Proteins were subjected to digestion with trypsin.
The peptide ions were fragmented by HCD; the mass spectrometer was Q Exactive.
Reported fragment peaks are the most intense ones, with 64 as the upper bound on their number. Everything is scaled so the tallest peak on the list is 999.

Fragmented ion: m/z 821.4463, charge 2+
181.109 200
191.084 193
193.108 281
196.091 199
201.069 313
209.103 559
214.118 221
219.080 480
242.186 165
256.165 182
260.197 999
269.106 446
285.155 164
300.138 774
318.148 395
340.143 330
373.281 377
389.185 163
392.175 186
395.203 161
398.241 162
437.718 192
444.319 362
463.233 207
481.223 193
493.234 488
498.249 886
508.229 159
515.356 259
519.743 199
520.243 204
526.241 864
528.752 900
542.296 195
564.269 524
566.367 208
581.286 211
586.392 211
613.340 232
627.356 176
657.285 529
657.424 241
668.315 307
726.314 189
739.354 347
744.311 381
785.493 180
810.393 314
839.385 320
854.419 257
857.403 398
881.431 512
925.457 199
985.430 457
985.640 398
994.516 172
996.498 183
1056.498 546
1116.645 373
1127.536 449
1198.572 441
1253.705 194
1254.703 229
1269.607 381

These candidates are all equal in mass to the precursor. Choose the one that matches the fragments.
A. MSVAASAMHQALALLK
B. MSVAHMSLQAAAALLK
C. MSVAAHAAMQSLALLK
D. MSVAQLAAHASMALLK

B, that is, MSVAHMSLQAAAALLK. Matching b and y ions: 10 for A, 24 for B, 12 for C and 10 for D.

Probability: 99%
Fragment matches: 181.109 is internal AH-CO; 191.084 is a2; 201.069 is b2-H2O; 209.103 is internal AH; 214.118 is internal AAA; 219.080 is b2; 242.186 is y2-H2O; 256.165 is internal AAL; 260.197 is y2; 269.106 is internal HM; 285.155 is internal AAAA; 300.138 is b3-H2O; 318.148 is b3; 340.143 is internal AHM; 373.281 is y3; 389.185 is b4; 395.203 is internal SVAH; 444.319 is y4; 493.234 is b9++; 498.249 is a5; 508.229 is b5-H2O; 515.356 is y5; 519.743 is b10-H2O++; 520.243 is b10-NH3++; 526.241 is b5; 528.752 is b10++; 564.269 is b11++; 586.392 is y6; 627.356 is y12++; 657.285 is b6; 657.424 is y7; 726.314 is b7-H2O; 744.311 is b7; 785.493 is y8; 839.385 is b8-H2O; 857.403 is b8; 1056.498 is b10; 1116.645 is y11; 1127.536 is b11; 1198.572 is b12; 1253.705 is y12; 1254.703 is y12 isotope; 1269.607 is b13